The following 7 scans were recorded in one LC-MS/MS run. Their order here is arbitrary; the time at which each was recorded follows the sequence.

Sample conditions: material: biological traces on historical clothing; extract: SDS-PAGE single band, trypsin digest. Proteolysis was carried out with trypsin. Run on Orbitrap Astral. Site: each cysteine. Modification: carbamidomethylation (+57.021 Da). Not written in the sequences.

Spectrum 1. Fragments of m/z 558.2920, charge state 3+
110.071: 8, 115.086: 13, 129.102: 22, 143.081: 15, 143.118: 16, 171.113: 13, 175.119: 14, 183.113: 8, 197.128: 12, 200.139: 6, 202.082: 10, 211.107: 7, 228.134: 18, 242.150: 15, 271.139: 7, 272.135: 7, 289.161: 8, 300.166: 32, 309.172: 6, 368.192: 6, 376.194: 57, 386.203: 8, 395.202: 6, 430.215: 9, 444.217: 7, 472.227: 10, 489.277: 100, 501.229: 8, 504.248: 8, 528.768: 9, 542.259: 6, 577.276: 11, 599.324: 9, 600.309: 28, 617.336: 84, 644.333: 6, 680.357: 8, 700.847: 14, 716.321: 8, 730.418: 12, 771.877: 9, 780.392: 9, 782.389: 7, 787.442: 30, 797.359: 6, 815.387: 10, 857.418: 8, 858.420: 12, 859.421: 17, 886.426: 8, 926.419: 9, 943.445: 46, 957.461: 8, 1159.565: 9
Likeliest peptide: INSAKDDAAGLQISNR
Match probability: 99%
Peaks accounted for: {"115.086": "internal AA-28", "143.081": "internal AA", "143.118": "internal GL-28", "171.113": "internal GL", "175.119": "y1", "200.139": "a2", "202.082": "internal NS", "211.107": "b2-17", "228.134": "b2", "242.150": "internal LQ", "272.135": "y2-17", "289.161": "y2", "300.166": "y5-18^2+", "309.172": "y5^2+", "368.192": "b4-18", "376.194": "y3", "386.203": "b4", "472.227": "b10^2+", "489.277": "y4", "528.768": "b11^2+", "599.324": "y5-18", "600.309": "y5-17", "617.336": "y5", "644.333": "y12^2+", "730.418": "y6", "771.877": "y15-17^2+", "780.392": "y15^2+", "787.442": "y7", "815.387": "b8", "886.426": "b9", "926.419": "b10-17", "943.445": "b10", "1159.565": "y11"}
Retention time: 16.5 min

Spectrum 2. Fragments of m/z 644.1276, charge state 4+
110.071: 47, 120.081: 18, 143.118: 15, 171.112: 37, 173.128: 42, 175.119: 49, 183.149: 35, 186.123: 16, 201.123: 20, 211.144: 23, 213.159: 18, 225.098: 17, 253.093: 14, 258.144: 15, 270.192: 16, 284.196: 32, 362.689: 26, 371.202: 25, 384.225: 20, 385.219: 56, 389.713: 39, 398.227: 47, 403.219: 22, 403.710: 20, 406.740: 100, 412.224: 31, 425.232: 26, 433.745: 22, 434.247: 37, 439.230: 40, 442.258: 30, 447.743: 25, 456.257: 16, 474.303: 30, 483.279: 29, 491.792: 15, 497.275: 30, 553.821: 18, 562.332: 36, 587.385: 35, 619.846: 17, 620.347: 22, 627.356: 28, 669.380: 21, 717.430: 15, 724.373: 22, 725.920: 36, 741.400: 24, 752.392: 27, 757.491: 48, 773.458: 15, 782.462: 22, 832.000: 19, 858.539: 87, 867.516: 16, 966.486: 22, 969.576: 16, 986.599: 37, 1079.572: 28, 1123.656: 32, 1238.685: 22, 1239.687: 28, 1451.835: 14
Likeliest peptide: RLDKNNVAVLLVDHQTGLLSLVR
Match probability: 99%
Peaks accounted for: {"110.071": "imm. H", "143.118": "internal VA-28", "171.112": "internal VA", "173.128": "internal LS-28", "175.119": "y1", "201.123": "internal LS", "213.159": "internal VL", "225.098": "internal DH-28", "253.093": "internal DH", "270.192": "b2", "284.196": "internal AVL", "362.689": "b6-17^2+", "371.202": "b6^2+", "384.225": "internal NVAV", "385.219": "b3", "412.224": "b7-17^2+", "447.743": "b8-17^2+", "456.257": "b8^2+", "474.303": "y4", "497.275": "b9-17^2+", "553.821": "b10-17^2+", "562.332": "b10^2+", "587.385": "y5", "619.846": "y11^2+", "620.347": "y11^2+ 13C", "627.356": "b5", "669.380": "y12^2+", "724.373": "b6-17", "725.920": "b13^2+", "741.400": "b6", "757.491": "y7", "773.458": "y14-18^2+", "782.462": "y14^2+", "832.000": "y15^2+", "858.539": "y8", "867.516": "y16^2+", "969.576": "y9-17", "986.599": "y9", "1123.656": "b10", "1238.685": "y11", "1239.687": "y11 13C"}
Retention time: 30.5 min

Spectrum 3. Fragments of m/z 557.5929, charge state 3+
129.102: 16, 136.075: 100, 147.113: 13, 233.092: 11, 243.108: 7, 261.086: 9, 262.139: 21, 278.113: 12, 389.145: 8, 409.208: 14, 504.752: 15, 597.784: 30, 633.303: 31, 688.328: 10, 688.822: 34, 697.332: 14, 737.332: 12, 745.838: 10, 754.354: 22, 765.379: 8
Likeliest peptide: YNQAGEDKEQVFDK
Match probability: 99%
Peaks accounted for: {"129.102": "y1-18", "136.075": "imm. Y", "147.113": "y1", "243.108": "internal NQ", "261.086": "b2-17", "262.139": "y2", "278.113": "b2", "389.145": "b3-17", "409.208": "y3", "504.752": "y8^2+", "597.784": "y10^2+", "633.303": "y11^2+", "688.328": "y12-18^2+", "688.822": "y12-17^2+", "697.332": "y12^2+", "745.838": "y13-17^2+", "754.354": "y13^2+", "765.379": "y6"}
Retention time: 14.5 min

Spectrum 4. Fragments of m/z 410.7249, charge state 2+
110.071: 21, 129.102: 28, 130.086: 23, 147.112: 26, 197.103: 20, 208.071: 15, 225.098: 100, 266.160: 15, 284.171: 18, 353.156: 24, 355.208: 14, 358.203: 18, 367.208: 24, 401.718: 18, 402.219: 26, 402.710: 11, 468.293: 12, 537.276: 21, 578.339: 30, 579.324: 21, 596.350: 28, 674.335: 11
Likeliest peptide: SHQLAHK
Match probability: 99%
Peaks accounted for: {"110.071": "imm. H", "129.102": "y1-18", "130.086": "y1-17", "147.112": "y1", "197.103": "a2", "225.098": "b2", "266.160": "y2-18", "284.171": "y2", "353.156": "b3", "355.208": "y3", "367.208": "y6^2+", "401.718": "prec-18^2+", "468.293": "y4", "537.276": "b5", "579.324": "y5-17", "596.350": "y5", "674.335": "b6"}
Retention time: 5.6 min

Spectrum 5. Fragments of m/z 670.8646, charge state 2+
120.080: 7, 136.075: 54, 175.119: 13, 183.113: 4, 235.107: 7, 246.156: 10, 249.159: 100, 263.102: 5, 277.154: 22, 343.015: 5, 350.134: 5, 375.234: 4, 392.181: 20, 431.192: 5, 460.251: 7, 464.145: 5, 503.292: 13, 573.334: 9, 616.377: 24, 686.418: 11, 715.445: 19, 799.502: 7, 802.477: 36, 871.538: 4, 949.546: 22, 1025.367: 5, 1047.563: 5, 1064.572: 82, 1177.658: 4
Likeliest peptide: YIDFSVIQSLR
Match probability: 99%
Peaks accounted for: {"120.080": "imm. F", "136.075": "imm. Y", "175.119": "y1", "235.107": "internal FS", "249.159": "a2", "263.102": "internal DF", "277.154": "b2", "350.134": "internal DFS", "375.234": "y3", "392.181": "b3", "503.292": "y4", "616.377": "y5", "715.445": "y6", "802.477": "y7", "949.546": "y8", "1064.572": "y9", "1177.658": "y10"}
Another precursor seems to contribute: NM(+15.99)ATGASTCDLAIILVDAR (3+), giving y2 246.156, y4 460.251, y5 573.334, y6 686.418, y7 799.502, b10 1025.367
Retention time: 30.9 min

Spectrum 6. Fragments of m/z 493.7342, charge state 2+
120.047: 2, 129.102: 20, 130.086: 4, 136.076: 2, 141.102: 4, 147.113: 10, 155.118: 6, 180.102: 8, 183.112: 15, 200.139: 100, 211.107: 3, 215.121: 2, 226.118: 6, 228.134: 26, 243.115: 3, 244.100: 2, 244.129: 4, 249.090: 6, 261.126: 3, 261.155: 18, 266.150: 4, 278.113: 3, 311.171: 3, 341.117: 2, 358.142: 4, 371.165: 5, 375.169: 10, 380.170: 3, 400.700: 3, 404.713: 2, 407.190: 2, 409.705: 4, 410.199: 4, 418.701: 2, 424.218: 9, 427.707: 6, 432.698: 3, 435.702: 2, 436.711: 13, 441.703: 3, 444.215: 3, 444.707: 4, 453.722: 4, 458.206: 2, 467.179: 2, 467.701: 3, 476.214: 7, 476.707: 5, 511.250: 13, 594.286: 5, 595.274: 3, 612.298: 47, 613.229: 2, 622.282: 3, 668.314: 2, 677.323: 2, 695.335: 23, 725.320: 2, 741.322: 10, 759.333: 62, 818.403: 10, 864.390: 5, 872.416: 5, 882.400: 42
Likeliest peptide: NLM(+15.99)TSYNK
Match probability: 99%
Peaks accounted for: {"129.102": "y1-18", "130.086": "y1-17", "136.076": "imm. Y", "147.113": "y1", "200.139": "a2", "211.107": "b2-17", "228.134": "b2", "244.129": "y2-17", "249.090": "internal M(+15.99)T", "261.126": "internal LM(+15.99)", "261.155": "y2", "278.113": "internal YN", "311.171": "b3-64", "358.142": "b3-17", "371.165": "y6-18^2+", "375.169": "b3", "380.170": "y6^2+", "404.713": "y7-64^2+", "407.190": "y3-17", "424.218": "y3", "427.707": "y7-18^2+", "436.711": "y7^2+", "458.206": "b4-18", "476.214": "b4", "511.250": "y4", "594.286": "y5-18", "595.274": "y5-17", "612.298": "y5", "695.335": "y6-64", "741.322": "y6-18", "759.333": "y6", "872.416": "y7"}
Retention time: 11.8 min

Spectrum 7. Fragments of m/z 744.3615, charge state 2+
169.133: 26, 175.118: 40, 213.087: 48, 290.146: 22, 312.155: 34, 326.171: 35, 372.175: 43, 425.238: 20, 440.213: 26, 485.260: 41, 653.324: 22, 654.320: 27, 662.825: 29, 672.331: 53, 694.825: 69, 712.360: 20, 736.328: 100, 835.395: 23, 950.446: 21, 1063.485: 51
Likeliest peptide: VPDINNVGLM(+15.99)EDR
Match probability: 99%
Peaks accounted for: {"169.133": "a2", "175.118": "y1", "213.087": "internal PD", "290.146": "y2", "312.155": "b3", "326.171": "internal PDI", "425.238": "b4", "440.213": "internal PDIN", "653.324": "b6", "662.825": "y12-64^2+", "672.331": "y6-64", "694.825": "y12^2+", "712.360": "prec-64^2+", "736.328": "y6", "835.395": "y7", "1063.485": "y9"}
Retention time: 21.5 min